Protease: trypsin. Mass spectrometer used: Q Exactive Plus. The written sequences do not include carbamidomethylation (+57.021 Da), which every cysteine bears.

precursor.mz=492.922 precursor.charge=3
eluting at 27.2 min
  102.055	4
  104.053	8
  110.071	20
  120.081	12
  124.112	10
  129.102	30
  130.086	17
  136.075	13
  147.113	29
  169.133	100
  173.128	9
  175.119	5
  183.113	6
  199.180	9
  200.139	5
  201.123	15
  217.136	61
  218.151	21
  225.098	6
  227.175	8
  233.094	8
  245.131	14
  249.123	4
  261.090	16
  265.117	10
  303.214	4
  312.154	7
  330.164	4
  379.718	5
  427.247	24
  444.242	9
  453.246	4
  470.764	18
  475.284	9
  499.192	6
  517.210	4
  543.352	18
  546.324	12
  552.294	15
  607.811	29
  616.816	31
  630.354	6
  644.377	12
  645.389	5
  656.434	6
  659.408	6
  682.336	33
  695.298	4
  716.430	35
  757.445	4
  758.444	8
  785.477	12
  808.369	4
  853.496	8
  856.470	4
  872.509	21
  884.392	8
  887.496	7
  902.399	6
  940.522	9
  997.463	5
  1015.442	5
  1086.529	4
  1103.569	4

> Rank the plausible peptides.
- LMEYSHGLAGSLAK - 0.99

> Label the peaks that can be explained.
147.113 is y1, 218.151 is y2, 475.284 is y5, 546.324 is y6, 659.408 is y7, 716.430 is y8, 427.247 is y9^2, 940.522 is y10, 470.764 is y10^2, 552.294 is y11^2, 616.816 is y12^2, 682.336 is y13^2, 245.131 is b2, 129.102 is y1-18, 130.086 is y1-17, 200.139 is y2-18, 201.123 is y2-17, 607.811 is y12-18^2, 217.136 is a2, 225.098 is int SH, 233.094 is int ME-28, 261.090 is int ME, 102.055 is immonium E, 104.053 is immonium M, 110.071 is immonium H, 136.075 is immonium Y
Another precursor seems to contribute: ISEIPTVVK (2+), giving 330.164 is b3, 543.352 is y5, 656.434 is y6, 785.477 is y7, 872.509 is y8